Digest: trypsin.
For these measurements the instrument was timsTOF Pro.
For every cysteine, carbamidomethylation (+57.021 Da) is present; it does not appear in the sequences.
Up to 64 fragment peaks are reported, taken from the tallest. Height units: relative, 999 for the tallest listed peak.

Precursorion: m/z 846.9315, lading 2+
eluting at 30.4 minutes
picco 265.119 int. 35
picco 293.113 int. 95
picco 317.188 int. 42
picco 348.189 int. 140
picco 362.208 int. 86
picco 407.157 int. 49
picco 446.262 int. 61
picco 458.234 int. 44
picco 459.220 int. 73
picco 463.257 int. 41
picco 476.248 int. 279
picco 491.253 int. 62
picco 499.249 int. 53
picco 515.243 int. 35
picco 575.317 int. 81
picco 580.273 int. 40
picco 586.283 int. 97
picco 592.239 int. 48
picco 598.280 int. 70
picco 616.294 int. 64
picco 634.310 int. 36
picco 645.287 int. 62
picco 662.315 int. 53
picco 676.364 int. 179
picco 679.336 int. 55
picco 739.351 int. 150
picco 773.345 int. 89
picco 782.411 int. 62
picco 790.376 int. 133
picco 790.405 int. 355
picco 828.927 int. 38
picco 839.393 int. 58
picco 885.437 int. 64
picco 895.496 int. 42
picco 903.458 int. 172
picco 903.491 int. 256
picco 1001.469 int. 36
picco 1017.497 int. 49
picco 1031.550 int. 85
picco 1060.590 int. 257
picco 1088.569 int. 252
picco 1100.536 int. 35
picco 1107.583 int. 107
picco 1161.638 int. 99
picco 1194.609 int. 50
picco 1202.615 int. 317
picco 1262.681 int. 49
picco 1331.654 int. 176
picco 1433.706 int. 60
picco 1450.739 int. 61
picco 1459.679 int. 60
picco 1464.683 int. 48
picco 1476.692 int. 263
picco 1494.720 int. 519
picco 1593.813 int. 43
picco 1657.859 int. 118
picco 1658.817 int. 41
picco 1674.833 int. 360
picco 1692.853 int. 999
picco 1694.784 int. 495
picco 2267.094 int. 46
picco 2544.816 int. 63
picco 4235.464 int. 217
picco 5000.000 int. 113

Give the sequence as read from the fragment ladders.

The precursor ion (m/z 846.9315, charge 2+) has a neutral mass of 1691.848 Da.

The y series goes from the C-terminus, and its starting value is water plus a proton (19.018):
y? 348.189: +329.171 = an unresolved gap
y? 476.248: +128.059 = Q
y? 575.317: +99.069 = V
y? 676.364: +101.047 = T
y? 790.405: +114.041 = N
y? 903.491: +113.086 = L/I
y? 1031.550: +128.059 = Q
y? 1088.569: +57.019 = G
y? 1202.615: +114.046 = N
y? 1331.654: +129.039 = E
y? 1494.720: +163.066 = Y
Between the last y ion and the whole peptide (MH+): 198.14 = tentatively V + V

b series read N-terminus first; origin at a proton (1.007):
b? 362.208: +361.201 = an unresolved gap
b? 491.253: +129.045 = E
b? 662.315: +171.062 = possibly G + N (order not shown)
b? 790.376: +128.061 = Q
b? 903.458: +113.082 = L/I
b? 1017.497: +114.039 = N

From these steps alone: [198.14]YENGQLNTVQ[329.171]. Leu and Ile weigh the same, so both are written L.

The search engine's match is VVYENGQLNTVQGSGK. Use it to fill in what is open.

198.14 Da is VV, whose residues add up to 198.137.
329.171 Da is GSGK, whose residues add up to 329.170.
Total: 1691.848 Da calculated, 1691.848 Da from the precursor.

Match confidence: 0.99
Ions assigned: int YE-CO 265.119, int YE 293.113, y_4 348.189, b_3 362.208, int YEN 407.157, y_5-H2O 458.234, y_5-NH3 459.220, a_4 463.257, y_5 476.248, b_4 491.253, y_6 575.317, b_6-NH3 645.287, b_6 662.315, y_7 676.364, y_14-NH3++ 739.351, b_7-NH3 773.345, b_7 790.376, y_8 790.405, b_8 903.458, y_9 903.491, b_9 1017.497, y_10 1031.550, y_11 1088.569, b_10-H2O 1100.536, y_12 1202.615, y_13 1331.654, y_14 1494.720, prec 1692.853